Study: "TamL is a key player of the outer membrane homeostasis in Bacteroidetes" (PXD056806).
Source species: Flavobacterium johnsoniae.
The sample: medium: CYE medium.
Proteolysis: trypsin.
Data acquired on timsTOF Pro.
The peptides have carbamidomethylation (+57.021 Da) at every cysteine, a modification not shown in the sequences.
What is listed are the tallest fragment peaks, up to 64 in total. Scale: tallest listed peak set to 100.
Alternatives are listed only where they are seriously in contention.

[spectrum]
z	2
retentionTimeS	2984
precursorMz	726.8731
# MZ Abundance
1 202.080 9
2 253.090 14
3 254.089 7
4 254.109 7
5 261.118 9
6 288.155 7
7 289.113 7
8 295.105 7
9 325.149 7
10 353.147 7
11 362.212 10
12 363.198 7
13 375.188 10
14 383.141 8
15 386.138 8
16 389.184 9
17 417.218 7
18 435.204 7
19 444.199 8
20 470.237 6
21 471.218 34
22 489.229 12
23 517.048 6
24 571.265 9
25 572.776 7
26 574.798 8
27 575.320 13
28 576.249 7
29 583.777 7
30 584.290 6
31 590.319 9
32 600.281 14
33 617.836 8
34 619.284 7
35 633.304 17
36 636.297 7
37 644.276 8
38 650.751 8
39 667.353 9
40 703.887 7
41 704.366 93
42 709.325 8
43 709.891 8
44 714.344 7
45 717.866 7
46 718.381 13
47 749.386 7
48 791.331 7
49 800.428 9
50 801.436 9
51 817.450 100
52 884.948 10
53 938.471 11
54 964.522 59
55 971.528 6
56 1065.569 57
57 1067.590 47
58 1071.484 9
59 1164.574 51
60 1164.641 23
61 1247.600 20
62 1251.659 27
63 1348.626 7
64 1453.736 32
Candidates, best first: {"NSSVTFINTNVTR": "confident, 99%"}
Elemental formula: C61H101N19O22
Calculated mass: 1451.7369 Da
Bonds covered: 7 of 12
Order not fixed by the main ion series: N1-S2, T9-R13
Marked peaks:
b2 202.080
a3 261.118
int(SVT) 288.155
b3 289.113
int(SSVT) 375.188
b5-H2O 471.218
b5 489.229
y5 590.319
y11-NH3 2+ 617.836
b6-NH3 619.284
b6 636.297
y6 704.366
p-H2O 2+ 717.866
b7 749.386
y7-NH3 800.428
y7 817.450
y8 964.522
y9 1065.569
y10 1164.641
y11 1251.659